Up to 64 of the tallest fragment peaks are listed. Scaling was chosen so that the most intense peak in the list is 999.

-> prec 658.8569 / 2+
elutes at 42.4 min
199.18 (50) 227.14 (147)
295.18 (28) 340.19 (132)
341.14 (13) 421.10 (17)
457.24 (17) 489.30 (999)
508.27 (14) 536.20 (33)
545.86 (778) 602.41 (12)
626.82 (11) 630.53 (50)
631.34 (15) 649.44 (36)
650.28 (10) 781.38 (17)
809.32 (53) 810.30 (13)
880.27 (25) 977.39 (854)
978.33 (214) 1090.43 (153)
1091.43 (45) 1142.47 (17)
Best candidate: IILPAC(cam)LDM(ox)VR (confidence 99%)
PTMs: carbamidomethylation on C6 and oxidation on M9; Chemical formula: C57H101N15O16S2; Precursor mass error: +0.0 ppm; Intensity explained: 96%; Bond coverage: 8 of 10; Order not fixed by the main ion series: M9-V10
Identified fragments:
421.10 → y3+ +M(ox)VR
536.20 → y4+ +D
649.44 → y5+ +L
809.32 → y6+ +C(cam)
880.27 → y7+ +A
977.39 → y8+ +P
489.30 → y8++
1090.43 → y9+ +L
545.86 → y9++
227.14 → b2+ +II
340.19 → b3+ +L
508.27 → b5+ +PA
781.38 → b7+ +C(cam)L
1142.47 → b10+ +DM(ox)V
199.18 → a2+
810.30 → y6+ iso1
978.33 → y8+ iso1
1091.43 → y9+ iso1

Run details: Sample conditions: run type: standard; material: synthetic tryptic peptide pool. Measured on Orbitrap Fusion ETD (CID). Fragment masses are of low resolution, good to about 0.5 m/z. Origin: chemical peptide synthesis.